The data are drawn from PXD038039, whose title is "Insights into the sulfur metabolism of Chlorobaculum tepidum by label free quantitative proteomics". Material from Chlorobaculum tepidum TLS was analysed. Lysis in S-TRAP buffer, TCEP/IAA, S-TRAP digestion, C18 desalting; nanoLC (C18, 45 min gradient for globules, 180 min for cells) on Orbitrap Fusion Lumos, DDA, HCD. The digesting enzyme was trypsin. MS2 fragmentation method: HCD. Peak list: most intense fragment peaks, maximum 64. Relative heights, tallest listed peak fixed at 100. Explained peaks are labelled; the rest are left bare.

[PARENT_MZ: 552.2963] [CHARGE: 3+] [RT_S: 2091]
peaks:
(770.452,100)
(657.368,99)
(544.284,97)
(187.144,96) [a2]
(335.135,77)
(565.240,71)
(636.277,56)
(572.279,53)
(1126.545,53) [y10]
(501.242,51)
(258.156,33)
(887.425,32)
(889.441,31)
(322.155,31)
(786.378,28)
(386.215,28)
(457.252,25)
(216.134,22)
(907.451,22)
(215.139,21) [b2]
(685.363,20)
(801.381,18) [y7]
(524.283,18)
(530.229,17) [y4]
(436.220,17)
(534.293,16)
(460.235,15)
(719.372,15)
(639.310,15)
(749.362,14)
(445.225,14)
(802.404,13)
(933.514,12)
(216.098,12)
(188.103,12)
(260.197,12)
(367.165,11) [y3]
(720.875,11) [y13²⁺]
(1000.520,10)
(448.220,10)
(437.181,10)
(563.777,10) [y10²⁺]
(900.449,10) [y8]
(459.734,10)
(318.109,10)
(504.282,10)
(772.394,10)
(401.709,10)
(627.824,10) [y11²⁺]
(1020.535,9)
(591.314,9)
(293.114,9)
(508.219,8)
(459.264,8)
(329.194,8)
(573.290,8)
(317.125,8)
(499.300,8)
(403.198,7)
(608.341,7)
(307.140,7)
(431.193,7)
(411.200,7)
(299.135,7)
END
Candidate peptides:
* TLVSKPEVGTIYM[+31.9898]GK, moderate, 75%